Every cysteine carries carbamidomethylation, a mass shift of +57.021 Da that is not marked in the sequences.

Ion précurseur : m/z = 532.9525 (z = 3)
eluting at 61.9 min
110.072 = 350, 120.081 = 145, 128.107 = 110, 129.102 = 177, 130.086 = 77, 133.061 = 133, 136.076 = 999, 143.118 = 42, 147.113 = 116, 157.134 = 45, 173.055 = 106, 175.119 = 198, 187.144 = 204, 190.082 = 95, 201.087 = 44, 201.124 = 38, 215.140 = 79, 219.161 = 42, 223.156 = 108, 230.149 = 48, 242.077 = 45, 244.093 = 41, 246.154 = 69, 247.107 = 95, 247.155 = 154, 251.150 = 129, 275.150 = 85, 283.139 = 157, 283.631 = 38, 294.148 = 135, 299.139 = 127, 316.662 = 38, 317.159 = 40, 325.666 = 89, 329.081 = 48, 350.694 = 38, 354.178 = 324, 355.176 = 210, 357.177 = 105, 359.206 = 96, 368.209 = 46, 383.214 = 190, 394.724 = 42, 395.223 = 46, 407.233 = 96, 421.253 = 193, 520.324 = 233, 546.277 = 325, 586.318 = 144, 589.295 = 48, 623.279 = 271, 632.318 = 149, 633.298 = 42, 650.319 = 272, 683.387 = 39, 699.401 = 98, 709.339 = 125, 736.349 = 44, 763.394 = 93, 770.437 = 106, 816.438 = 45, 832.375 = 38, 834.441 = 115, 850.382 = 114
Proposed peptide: [Acetyl]-LHKNDIAINELM[Oxidation]K
Assignment confidence: 0.55
Next best: LHK[Acetyl]NDIAINELM[Oxidation]K, probability 0.35
Protein: 26S proteasome non-ATPase regulatory subunit 7 (PSMD7, P51665) | Residues: 101-113 | Species: Homo sapiens | Precursor neutral mass: 1595.836 Da
Fragment assignments under the best match: 147.113 is y1, 294.148 is y2, 407.233 is y3, 763.394 is y6, 421.253 is b3, 650.319 is b5, 325.666 is b5^2, 834.441 is b7, 129.102 is y1-18, 130.086 is y1-17, 230.149 is y2-64, 586.318 is y5-64, 699.401 is y6-64, 770.437 is y7-64, 275.150 is b2-18, 632.318 is b5-18, 633.298 is b5-17, 316.662 is b5-18^2, 317.159 is b5-17^2, 816.438 is b7-18, 128.107 is a1, 357.177 is INE internal, 110.072 is imm(H)

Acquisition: The specimen is from Homo sapiens. Experimental condition: strain: HCT116; material: cells; genotype: PSMD6-EGFP-3xFLAG knock-in (homozygous); treatment: formaldehyde cross-linking 0.2%; extract: anti-FLAG pull-down, FLAG peptide elution. The sample was digested using trypsin. Setup: Q Exactive, HCD.